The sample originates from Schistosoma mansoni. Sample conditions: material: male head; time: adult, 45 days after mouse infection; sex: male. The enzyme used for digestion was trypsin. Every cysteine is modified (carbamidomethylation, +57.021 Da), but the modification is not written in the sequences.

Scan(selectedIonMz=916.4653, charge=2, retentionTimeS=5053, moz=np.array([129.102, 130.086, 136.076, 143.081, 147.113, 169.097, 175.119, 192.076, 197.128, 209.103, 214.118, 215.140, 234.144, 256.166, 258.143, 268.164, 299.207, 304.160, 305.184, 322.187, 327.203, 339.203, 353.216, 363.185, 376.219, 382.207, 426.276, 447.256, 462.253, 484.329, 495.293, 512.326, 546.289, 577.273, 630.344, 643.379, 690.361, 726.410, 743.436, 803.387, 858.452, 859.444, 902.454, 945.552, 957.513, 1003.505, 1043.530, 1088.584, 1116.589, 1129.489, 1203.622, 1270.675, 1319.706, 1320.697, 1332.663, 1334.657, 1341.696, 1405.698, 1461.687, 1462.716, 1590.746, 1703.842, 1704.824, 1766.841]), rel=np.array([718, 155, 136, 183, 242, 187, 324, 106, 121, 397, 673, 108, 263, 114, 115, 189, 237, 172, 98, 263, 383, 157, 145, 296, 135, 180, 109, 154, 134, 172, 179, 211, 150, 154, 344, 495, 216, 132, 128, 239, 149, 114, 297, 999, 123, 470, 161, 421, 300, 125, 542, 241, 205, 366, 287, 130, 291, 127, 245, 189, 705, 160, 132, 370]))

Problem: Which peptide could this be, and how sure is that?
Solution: KLEEESLTVQEIEER (prob. 0.99)

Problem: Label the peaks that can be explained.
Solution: y13 = 1590.746 | y10 = 1203.622 | y8 = 1003.505 | y1 = 175.119 | y9 = 1116.589 | y7 = 902.454 | y11 = 1332.663 | y6 = 803.387 | y2 = 304.160 | y14 = 1703.842 | y4 = 546.289 | b3-H2O = 353.216
Apparently also in the isolation window: KGVNLPGAHVDLPAVSEK [z=2] - y1 = 147.113 | y3 = 363.185 | y4 = 462.253 | y6 = 630.344 | y8 = 858.452 | b11 = 1088.584